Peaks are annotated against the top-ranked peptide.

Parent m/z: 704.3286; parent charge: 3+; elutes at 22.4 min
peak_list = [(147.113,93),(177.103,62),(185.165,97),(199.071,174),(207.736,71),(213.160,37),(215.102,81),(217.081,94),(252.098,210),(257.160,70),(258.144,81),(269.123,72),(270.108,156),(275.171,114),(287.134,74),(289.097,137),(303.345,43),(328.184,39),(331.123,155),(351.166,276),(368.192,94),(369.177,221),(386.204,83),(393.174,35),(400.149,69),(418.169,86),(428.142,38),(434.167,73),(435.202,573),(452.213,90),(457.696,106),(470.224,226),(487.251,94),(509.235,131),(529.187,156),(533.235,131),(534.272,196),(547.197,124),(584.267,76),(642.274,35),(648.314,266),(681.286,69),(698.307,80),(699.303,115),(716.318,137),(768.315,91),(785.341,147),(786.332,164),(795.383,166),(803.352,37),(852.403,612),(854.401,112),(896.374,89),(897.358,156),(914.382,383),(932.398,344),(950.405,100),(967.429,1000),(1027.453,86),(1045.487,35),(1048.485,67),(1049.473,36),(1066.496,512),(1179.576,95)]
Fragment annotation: 147.11 -> y1, 275.17 -> y2, 435.20 -> y3, 534.27 -> y4, 648.31 -> y5, 795.38 -> y6, 852.40 -> y7, 967.43 -> y8, 1066.50 -> y9, 1179.58 -> y10, 287.13 -> b2, 386.20 -> b3, 487.25 -> b4, 716.32 -> b7, 803.35 -> b8, 932.40 -> b9, 1045.49 -> b10, 257.16 -> y2-H2O, 258.14 -> y2-NH3, 950.41 -> y8-NH3, 1048.49 -> y9-H2O, 1049.47 -> y9-NH3, 269.12 -> b2-H2O, 270.11 -> b2-NH3, 368.19 -> b3-H2O, 369.18 -> b3-NH3, 470.22 -> b4-NH3, 584.27 -> b6-NH3, 698.31 -> b7-H2O, 785.34 -> b8-H2O, 786.33 -> b8-NH3, 914.38 -> b9-H2O, 185.17 -> internal IV-CO, 199.07 -> internal SE-H2O, 213.16 -> internal IV, 215.10 -> internal VD, 217.08 -> internal SE, 289.10 -> internal C[Carbamidomethyl]Q, 328.18 -> internal IVD, 331.12 -> internal TGGD, 434.17 -> internal DGFN
Match: [Carbamidomethyl]-QTVTGGDSEIVDGFNVC[Carbamidomethyl]QK (0.65)
Neutral mass: 2109.964 Da

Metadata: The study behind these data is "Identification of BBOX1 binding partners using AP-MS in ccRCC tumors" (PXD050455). Sampled organism(s): Homo sapiens. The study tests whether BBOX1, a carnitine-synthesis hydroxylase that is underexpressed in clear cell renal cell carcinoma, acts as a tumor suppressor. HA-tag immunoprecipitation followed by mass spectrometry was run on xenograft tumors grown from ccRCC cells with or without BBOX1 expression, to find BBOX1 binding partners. Sample conditions: material: cell-derived xenograft tumor; extract: HA-agarose immunoprecipitate, tryptic digest. The proteins underwent trypsin digestion. Setup: Q Exactive HF, HCD.